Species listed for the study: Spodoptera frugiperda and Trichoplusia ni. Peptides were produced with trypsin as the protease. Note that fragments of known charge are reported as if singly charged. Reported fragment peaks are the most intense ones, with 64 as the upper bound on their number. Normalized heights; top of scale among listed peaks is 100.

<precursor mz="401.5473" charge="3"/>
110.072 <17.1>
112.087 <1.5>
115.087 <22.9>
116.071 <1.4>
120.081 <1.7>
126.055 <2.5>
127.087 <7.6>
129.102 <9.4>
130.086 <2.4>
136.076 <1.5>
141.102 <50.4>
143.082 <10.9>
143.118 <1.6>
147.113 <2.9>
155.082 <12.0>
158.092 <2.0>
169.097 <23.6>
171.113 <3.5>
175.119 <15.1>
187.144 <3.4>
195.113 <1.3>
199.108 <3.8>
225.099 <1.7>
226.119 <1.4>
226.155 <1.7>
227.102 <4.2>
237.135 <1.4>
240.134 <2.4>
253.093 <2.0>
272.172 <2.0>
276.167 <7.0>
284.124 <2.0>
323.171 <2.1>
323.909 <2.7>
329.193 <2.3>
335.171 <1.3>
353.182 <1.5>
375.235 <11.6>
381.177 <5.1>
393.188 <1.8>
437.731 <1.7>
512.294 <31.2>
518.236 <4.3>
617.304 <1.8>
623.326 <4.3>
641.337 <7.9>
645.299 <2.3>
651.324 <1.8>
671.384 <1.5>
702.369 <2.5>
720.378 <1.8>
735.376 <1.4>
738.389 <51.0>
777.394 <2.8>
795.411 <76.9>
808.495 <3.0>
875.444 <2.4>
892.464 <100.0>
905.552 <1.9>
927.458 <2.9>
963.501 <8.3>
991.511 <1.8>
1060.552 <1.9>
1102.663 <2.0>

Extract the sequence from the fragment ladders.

The precursor at m/z 401.5473, charge 3+, has a neutral mass of 1201.620 Da.

y ladder (C-terminus first), start = water + proton (19.018):
y1 175.119: +156.101 = R
y2 276.167: +101.048 = T
y3 375.235: +99.068 = V
y4 512.294: +137.059 = H
y5 641.337: +129.043 = E
y6 738.389: +97.052 = P
y7 795.411: +57.022 = G
y8 892.464: +97.053 = P
y9 963.501: +71.037 = A
y10 1060.552: +97.051 = P
How far from the last y ion to MH+? 142.08 = maybe A + A

b ladder (N-terminus first), start = proton (1.007):
b2 143.082: +142.075 = maybe A + A
b3 240.134: +97.052 = P

These steps get as far as [142.075]PAPGPEHVTR, leaving the gaps open.

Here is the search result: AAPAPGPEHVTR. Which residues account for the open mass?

AA accounts for the 142.075 gap (calc. 142.074).
Whole peptide: calculated 1201.620 Da, measured 1201.620.

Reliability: confident
Assignments: 110.072 (H immonium) | 112.087 (R-NH3 immonium) | 115.087 (a(2)) | 127.087 (PG-CO internal) | 141.102 (AP-CO internal) | 143.082 (b(2)) | 155.082 (PG internal) | 158.092 (y(1)-NH3) | 169.097 (AP internal) | 175.119 (y(1)) | 199.108 (PE-CO internal) | 226.119 (APG internal) | 227.102 (PE internal) | 237.135 (HV internal) | 240.134 (b(3)) | 276.167 (y(2)) | 284.124 (GPE internal) | 323.171 (PAPG internal) | 375.235 (y(3)) | 381.177 (PGPE internal) | 437.731 (y(8)-H2O++) | 512.294 (y(4)) | 518.236 (PGPEH internal) | 617.304 (PGPEHV internal) | 623.326 (y(5)-H2O) | 641.337 (y(5)) | 720.378 (y(6)-H2O) | 738.389 (y(6)) | 777.394 (y(7)-H2O) | 795.411 (y(7)) | 875.444 (y(8)-NH3) | 892.464 (y(8)) | 963.501 (y(9)) | 1060.552 (y(10))